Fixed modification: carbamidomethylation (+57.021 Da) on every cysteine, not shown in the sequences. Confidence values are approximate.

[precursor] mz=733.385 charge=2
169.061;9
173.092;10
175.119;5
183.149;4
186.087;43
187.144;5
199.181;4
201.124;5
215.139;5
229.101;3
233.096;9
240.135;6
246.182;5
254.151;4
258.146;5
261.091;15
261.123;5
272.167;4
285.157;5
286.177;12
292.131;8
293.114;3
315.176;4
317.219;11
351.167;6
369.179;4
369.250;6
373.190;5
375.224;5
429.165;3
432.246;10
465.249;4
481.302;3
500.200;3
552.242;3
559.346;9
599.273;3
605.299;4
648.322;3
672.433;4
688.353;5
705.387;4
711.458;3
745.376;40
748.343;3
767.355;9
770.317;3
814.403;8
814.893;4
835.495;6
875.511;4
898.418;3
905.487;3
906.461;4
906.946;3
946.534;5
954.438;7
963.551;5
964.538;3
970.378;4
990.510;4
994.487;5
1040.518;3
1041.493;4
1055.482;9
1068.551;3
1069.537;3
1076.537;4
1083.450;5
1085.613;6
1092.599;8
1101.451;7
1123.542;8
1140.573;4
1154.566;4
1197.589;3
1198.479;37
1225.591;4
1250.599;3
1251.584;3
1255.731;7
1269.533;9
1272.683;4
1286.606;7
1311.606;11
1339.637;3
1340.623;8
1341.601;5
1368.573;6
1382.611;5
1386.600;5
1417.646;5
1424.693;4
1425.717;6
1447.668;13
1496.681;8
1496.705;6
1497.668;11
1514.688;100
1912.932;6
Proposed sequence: MELEQYIAIVEK, probability 0.90
Mods: none; Chemical formula: C66H108N14O21S; Calculated mass: 1464.7534 Da; Explained intensity: 10%; Backbone bonds with an ion: 7 of 11; Stretches of unproven order: M1-E2, A8-I9, V10-K12
Interpreted peaks:
- 375.224: y3
- 559.346: y5
- 672.433: y6
- 835.495: y7
- 963.551: y8
- 1092.599: y9
- 261.091: b2
- 258.146: y2-H2O
- 946.534: y8-NH3
- 233.096: a2

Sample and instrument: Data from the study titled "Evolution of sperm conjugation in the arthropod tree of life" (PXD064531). Conditions of this sample: organism: Cuerna striata; material: spermatostyles (pooled from several males); extract: SDS-PAGE gel slice, in-gel tryptic digest; fraction: gel slice 3. Digested with trypsin. The spectra were recorded on Orbitrap Fusion Lumos.